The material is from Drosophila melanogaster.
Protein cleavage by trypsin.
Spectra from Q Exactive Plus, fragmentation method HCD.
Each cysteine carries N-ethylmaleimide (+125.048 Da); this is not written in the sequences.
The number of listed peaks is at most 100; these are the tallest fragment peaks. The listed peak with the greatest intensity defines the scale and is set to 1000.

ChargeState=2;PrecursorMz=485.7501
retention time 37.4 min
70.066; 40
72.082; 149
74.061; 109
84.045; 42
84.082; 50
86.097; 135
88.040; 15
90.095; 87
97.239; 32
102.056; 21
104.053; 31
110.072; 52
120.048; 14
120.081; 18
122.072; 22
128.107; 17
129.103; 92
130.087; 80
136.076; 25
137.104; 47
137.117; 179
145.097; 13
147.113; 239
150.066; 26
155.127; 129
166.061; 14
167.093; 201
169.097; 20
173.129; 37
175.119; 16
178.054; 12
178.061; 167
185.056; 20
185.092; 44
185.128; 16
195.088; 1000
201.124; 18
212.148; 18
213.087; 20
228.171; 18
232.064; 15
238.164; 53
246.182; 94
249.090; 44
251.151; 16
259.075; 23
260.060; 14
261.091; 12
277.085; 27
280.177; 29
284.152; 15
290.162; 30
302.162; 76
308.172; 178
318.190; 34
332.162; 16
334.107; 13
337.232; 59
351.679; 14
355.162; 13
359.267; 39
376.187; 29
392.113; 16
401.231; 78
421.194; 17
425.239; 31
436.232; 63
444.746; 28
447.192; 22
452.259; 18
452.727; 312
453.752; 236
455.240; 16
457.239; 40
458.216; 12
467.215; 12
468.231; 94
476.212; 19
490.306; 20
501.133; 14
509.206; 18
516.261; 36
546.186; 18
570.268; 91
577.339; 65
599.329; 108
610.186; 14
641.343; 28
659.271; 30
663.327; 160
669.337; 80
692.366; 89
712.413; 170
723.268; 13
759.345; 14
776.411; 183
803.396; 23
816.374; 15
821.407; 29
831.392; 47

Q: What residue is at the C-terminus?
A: K, that is, lysine.

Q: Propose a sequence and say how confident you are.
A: GHIFDVM(ox)K(+8)
ID confidence: 0.99

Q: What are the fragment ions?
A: 72.08 = immonium V | 86.10 = immonium L/I | 88.04 = immonium D | 104.05 = immonium M | 110.07 = immonium H | 120.08 = immonium F | 137.12 = y1-H2O | 155.13 = y1 | 167.09 = a2 | 195.09 = b2 | 238.16 = y2-CH4SO | 251.15 = int. HI | 280.18 = a3 | 284.15 = y2-H2O | 290.16 = b3-H2O | 302.16 = y2 | 308.17 = b3 | 337.23 = y3-CH4SO | 376.19 = int. IFD | 401.23 = y3 | 425.24 = y7-CH4SO++ | 452.26 = y4-CH4SO | 453.75 = prec-CH4SO++ | 455.24 = b4 | 457.24 = y7++ | 509.21 = int. FDVM(ox) | 516.26 = y4 | 570.27 = b5 | 599.33 = y5-CH4SO | 641.34 = a6 | 663.33 = y5 | 669.34 = b6 | 712.41 = y6-CH4SO | 776.41 = y6 | 816.37 = b7

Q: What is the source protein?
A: Malic enzyme (Men-b, E1JIZ4), residues 169 to 176.

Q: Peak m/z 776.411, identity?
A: m/z 776.411 is y6: the last 6 residues (IFDVMK), charge 1+.